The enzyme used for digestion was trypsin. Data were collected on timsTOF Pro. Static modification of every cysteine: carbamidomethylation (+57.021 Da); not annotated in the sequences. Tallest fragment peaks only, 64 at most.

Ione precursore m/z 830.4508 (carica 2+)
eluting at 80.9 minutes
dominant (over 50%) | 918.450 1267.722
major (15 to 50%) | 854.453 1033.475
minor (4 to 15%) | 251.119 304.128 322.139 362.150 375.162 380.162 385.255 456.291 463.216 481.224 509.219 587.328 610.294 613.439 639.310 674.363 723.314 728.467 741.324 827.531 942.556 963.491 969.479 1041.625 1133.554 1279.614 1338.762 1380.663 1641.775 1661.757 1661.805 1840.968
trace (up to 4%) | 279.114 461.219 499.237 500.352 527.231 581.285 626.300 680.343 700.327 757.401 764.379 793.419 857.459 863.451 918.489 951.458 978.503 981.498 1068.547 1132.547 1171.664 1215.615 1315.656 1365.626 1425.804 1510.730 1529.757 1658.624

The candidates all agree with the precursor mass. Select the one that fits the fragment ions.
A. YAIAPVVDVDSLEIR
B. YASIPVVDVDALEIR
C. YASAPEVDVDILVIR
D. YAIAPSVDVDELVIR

C fits best. b and y ions matched to peaks: 1 for A, 3 for B, 10 for C and 2 for D.

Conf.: confident
Labelled peaks: y4+ = 500.35 | y5+ = 613.44 | y6+ = 728.47 | y7+ = 827.53 | y8+ = 942.56 | y9+ = 1041.63 | y11+ = 1267.72 | y12+ = 1338.76 | y13+ = 1425.80 | b3+ = 322.14 | b3-H2O+ = 304.13 | b4-H2O+ = 375.16 | b7-H2O+ = 700.33
Likely co-fragmented peptide: MFTFVDPM[+15.9949]SMAPLR (2+), giving b2+ = 279.11 | b3+ = 380.16 | y3+ = 385.26 | y4+ = 456.29 | b4+ = 527.23 | y5+ = 587.33 | b5+ = 626.30 | y6+ = 674.36 | b6+ = 741.32 | y8+ = 918.45 | y9+ = 1033.48 | y10+ = 1132.55 | y11+ = 1279.61 | y12+ = 1380.66